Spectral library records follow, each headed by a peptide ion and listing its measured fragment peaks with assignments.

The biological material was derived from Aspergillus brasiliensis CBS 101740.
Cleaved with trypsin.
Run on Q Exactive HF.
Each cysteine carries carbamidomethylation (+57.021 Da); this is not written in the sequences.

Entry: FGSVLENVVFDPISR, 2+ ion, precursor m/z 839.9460
[120.081,1847] Imm-F
[129.102,549]
[135.264,500]
[136.075,826]
[138.380,507]
[159.091,968]
[175.119,1100] y(1)
[185.165,607]
[201.124,562] internal IS
[205.097,582] b(2)
[224.652,515]
[226.118,1038] internal GSV-H2O
[243.135,530] internal LE
[244.131,470] internal GSV
[274.119,2200] b(3)-H2O
[292.129,1571] b(3)
[313.186,491] internal NVV
[345.195,730]
[373.187,1040] b(4)-H2O
[455.247,609]
[472.288,10000] y(4)
[499.166,486]
[587.309,535] y(5)
[734.375,1985] y(6)
[735.391,656]
[772.428,588]
[833.454,4067] y(7)
[932.514,1376] y(8)
[1046.557,2766] y(9)
[1175.605,2971] y(10)
[1288.686,2118] y(11)
[1548.162,533]
Est. probability: 99%

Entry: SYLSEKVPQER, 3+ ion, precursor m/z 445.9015
[96.105,103]
[102.055,179] Imm-E
[112.087,104] Imm-R-NH3
[120.081,277]
[129.102,2976]
[129.113,143] Imm-R
[136.076,1627] Imm-Y
[149.045,844]
[157.110,108] y(1)-H2O
[157.133,179]
[160.075,231]
[167.055,2410]
[168.056,136]
[173.128,330] internal LS-CO
[175.119,820] y(1)
[178.086,648]
[183.113,205] internal LS-H2O
[183.149,126]
[189.087,285] internal SE-CO
[199.072,112] internal SE-H2O
[201.123,401] internal LS
[217.081,112] internal SE
[223.065,288]
[223.107,7017] a(2)
[225.042,618]
[226.119,270] internal PQ
[233.133,115]
[235.107,259]
[240.134,585]
[249.159,224]
[251.103,1290] b(2)
[265.139,370] y(4)²⁺
[302.569,207]
[304.163,144] y(2)
[312.155,214]
[324.986,229]
[327.167,204] internal SEK-H2O
[339.202,191] internal EKV-H2O
[341.017,980]
[342.997,371]
[344.202,161]
[345.175,272] internal SEK
[355.072,197]
[355.159,176] internal PQE
[357.214,218] internal EKV
[359.028,10000]
[378.723,455] y(6)²⁺
[386.216,162]
[426.233,354]
[428.224,199]
[429.088,380]
[430.084,176]
[432.219,277] y(3)
[434.235,190] y(7)-H2O²⁺
[434.740,376]
[444.243,687] internal SEKV
[458.261,240] internal LSEK
[478.253,119]
[486.758,809] y(8)²⁺
[498.788,233]
[512.246,268] y(4)-NH3
[529.272,5879] y(4)
[534.294,172] y(9)-H2O²⁺
[539.317,304]
[543.299,667] y(9)²⁺
[557.328,359]
[584.822,140]
[628.340,1770] y(5)
[628.830,136]
[642.358,127]
[756.436,817] y(6)
[885.476,378] y(7)
[972.502,213] y(8)
Est. probability: 99%